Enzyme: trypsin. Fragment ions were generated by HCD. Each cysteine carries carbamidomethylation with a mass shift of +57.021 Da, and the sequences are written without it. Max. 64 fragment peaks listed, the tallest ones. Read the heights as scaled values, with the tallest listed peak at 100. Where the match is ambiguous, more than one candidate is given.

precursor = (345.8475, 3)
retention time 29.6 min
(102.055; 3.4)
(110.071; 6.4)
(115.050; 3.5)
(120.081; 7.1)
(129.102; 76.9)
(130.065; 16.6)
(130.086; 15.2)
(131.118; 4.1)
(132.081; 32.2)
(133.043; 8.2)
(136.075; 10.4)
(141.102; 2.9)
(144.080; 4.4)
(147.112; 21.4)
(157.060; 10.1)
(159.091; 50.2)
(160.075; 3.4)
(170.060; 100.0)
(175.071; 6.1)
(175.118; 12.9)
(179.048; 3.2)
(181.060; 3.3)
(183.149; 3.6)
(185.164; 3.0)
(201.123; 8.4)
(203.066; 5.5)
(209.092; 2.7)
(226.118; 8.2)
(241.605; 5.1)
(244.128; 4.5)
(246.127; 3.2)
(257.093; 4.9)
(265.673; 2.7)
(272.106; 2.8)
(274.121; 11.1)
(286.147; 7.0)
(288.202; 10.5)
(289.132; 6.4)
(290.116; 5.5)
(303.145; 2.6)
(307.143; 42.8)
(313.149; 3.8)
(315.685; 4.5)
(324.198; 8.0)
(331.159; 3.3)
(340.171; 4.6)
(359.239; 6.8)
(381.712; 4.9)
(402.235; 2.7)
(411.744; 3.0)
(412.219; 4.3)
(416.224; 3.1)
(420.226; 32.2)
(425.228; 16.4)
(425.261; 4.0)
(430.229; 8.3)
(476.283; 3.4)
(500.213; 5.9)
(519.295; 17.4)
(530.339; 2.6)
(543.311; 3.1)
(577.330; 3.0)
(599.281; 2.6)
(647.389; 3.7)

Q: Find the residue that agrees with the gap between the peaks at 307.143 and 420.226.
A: With a residue mass of 113.084, leucine or isoleucine (L/I) matches the gap of 113.083.

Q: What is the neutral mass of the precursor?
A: (m/z − 1.00728) × 3 = 1034.521 Da.

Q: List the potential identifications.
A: WSDKVICK
Match confidence: secure
Alternative assignments: nothing close

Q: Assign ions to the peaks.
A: 129.10 y1-H2O | 159.09 imm. W | 307.14 y2 | 420.23 y3 | 147.11 y1 | 519.30 y4 | 425.23 y7(2+) | 130.09 y1-NH3 | 274.12 b2 | 430.23 internal SDKV | 133.04 imm. C(cam) | 324.20 y5(2+) | 289.13 y2-H2O | 500.21 b4-NH3 | 290.12 y2-NH3 | 381.71 y6(2+) | 340.17 prec-NH3(3+) | 315.69 y5-NH3(2+) | 313.15 internal SDK-H2O | 647.39 y5 | 331.16 internal SDK | 416.22 y7-H2O(2+) | 599.28 b5-NH3

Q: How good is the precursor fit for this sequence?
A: The error is -1.2 ppm, given a calculated m/z of 345.8479.